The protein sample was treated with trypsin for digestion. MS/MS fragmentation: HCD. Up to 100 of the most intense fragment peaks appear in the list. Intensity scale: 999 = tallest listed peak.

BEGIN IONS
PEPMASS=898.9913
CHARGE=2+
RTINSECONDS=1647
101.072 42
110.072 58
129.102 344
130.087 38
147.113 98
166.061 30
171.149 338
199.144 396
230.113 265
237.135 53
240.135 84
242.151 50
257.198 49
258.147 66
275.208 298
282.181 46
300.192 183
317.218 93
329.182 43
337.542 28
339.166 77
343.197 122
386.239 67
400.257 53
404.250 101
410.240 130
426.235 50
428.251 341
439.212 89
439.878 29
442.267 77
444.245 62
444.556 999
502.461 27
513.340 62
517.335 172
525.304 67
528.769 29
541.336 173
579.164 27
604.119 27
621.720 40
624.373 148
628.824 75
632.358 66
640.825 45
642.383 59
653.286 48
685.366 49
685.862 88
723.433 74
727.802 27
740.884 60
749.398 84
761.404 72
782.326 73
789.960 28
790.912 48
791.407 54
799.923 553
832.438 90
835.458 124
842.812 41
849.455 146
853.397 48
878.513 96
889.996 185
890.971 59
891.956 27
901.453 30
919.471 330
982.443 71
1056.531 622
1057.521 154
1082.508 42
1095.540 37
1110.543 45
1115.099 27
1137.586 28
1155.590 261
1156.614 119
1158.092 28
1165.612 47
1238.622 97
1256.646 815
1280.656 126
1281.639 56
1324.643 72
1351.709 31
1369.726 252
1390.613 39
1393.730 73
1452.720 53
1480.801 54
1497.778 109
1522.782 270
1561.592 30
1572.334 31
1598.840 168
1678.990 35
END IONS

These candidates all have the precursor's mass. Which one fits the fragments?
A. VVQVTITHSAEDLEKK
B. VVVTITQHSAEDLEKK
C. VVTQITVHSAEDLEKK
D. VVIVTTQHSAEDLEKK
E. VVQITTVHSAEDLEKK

Choice C (VVTQITVHSAEDLEKK).

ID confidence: firm
Ion assignments:
mz,ion
101.072,Imm-Q
110.072,Imm-H
129.102,y1-H2O
130.087,y1-NH3
147.113,y1
171.149,a2
199.144,b2
230.113,internal-TQ
237.135,internal-VH
240.135,internal-EK-H2O
242.151,internal-QI
257.198,y2-H2O
258.147,internal-EK
275.208,y2
282.181,b3-H2O
300.192,b3
329.182,internal-VTQ
343.197,internal-TQI
386.239,y3-H2O
400.257,a4
404.250,y3
410.240,b4-H2O
428.251,b4
442.267,internal-VTQI
444.245,internal-TQIT
513.340,a5
517.335,y4
528.769,y9(2+)
541.336,b5
624.373,b6-H2O
628.824,y11(2+)
632.358,y5
640.825,b12(2+)
642.383,b6
685.366,y12(2+)
723.433,b7-H2O
740.884,y13-NH3(2+)
749.398,y13(2+)
761.404,y6
790.912,y14-H2O(2+)
791.407,y14-NH3(2+)
799.923,y14(2+)
832.438,y7
849.455,y15(2+)
878.513,b8
889.996,parent-H2O(2+)
901.453,y8-H2O
919.471,y8
1056.531,y9
1137.586,y10-H2O
1155.590,y10
1165.612,b11
1238.622,y11-H2O
1256.646,y11
1280.656,b12
1351.709,y12-H2O
1369.726,y12
1393.730,b13
1497.778,y13
1522.782,b14
1598.840,y14